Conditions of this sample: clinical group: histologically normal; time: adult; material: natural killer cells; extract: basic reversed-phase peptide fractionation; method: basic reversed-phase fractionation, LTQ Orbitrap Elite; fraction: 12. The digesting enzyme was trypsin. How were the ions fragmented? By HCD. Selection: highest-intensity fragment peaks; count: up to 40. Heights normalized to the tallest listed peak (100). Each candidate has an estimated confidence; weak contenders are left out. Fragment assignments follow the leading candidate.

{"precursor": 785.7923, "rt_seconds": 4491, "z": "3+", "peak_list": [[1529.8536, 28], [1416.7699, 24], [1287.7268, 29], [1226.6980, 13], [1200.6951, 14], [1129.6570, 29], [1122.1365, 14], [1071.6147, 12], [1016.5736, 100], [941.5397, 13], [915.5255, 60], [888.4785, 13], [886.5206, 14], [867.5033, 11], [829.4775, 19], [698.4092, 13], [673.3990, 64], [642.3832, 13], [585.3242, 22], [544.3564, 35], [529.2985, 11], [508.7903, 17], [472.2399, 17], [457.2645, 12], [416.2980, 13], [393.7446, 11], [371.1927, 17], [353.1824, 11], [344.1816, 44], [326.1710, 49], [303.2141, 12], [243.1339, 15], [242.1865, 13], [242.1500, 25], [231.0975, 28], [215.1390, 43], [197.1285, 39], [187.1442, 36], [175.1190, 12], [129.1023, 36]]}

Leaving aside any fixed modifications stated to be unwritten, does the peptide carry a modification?
No, there is none to report.

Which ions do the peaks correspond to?
129.1023: y1-H2O, 187.1442: a2, 197.1285: b2-H2O, 215.1390: b2, 231.0975: TE internal, 242.1500: LQ internal, 242.1865: LK internal, 243.1339: EL internal, 303.2141: y2, 326.1710: b3-H2O, 344.1816: b3, 353.1824: ELQ-H2O internal, 371.1927: ELQ internal, 393.7446: y6++, 416.2980: y3, 457.2645: b4, 472.2399: TELQ internal, 508.7903: y8++, 544.3564: y4, 585.3242: b5, 673.3990: y5, 698.4092: b6, 829.4775: y14++, 915.5255: y7, 941.5397: y16-NH3++, 1016.5736: y8, 1129.6570: y9, 1200.6951: y10, 1226.6980: b11, 1287.7268: y11, 1416.7699: y12, 1529.8536: y13

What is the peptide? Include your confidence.
ITELQLKLESALTELEQLRK, probability 99%

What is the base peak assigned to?
m/z 1016.5736 corresponds to y8, i.e. the last 8 residues (TELEQLRK), charge 1+.

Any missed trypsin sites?
Yes; the enzyme missed 2, after K7 and R19.

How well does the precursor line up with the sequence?
The calculated m/z is 785.7880, so the error is +5.5 ppm.

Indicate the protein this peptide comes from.
Nucleoprotein TPR (TPR, P12270), residues 576 to 595.